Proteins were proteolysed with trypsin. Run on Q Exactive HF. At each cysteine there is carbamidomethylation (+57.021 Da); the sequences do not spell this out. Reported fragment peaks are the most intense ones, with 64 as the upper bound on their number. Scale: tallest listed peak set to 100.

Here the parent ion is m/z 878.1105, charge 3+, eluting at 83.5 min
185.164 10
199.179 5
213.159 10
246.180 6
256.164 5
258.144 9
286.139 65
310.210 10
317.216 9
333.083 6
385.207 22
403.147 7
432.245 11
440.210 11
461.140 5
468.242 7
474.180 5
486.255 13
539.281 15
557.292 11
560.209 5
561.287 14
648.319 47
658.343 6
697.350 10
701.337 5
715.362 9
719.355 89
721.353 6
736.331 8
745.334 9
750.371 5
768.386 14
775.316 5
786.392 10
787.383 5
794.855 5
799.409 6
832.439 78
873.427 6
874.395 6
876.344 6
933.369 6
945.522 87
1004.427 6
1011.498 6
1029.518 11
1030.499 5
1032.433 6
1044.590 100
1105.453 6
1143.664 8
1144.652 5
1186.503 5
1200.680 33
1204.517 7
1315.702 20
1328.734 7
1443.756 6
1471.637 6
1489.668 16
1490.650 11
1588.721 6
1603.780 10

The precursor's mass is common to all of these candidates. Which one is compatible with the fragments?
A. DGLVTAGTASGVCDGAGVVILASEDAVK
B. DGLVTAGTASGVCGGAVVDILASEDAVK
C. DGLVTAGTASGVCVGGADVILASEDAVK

Selected: A, DGLVTAGTASGVCDGAGVVILASEDAVK. Totals of matched b and y ions: 24 for A, 18 for B and 20 for C.

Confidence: almost certain
Assigned peaks: 1044.590 y10, 719.355 y7, 945.522 y9, 832.439 y8, 286.139 b3, 648.319 y6, 1200.680 y12, 385.207 b4, 1489.668 b17, 539.281 b6-H2O, 561.287 y5, 768.386 b9-H2O, 486.255 b5, 432.245 y4, 557.292 b6, 1029.518 b12, 697.350 b8-H2O, 185.164 internal-LV-CO, 786.392 b9, 213.159 internal-LV, 1603.780 y16, 258.144 a3, 317.216 y3, 715.362 b8, 1143.664 y11, 403.147 internal-ASED, 468.242 b5-H2O, 1328.734 y14, 1471.637 b17-H2O, 333.083 internal-CDG, 873.427 b10, 1443.756 y15, 246.180 y2, 1588.721 b18, 1011.498 b12-H2O, 256.164 internal-GVV, 701.337 y7-H2O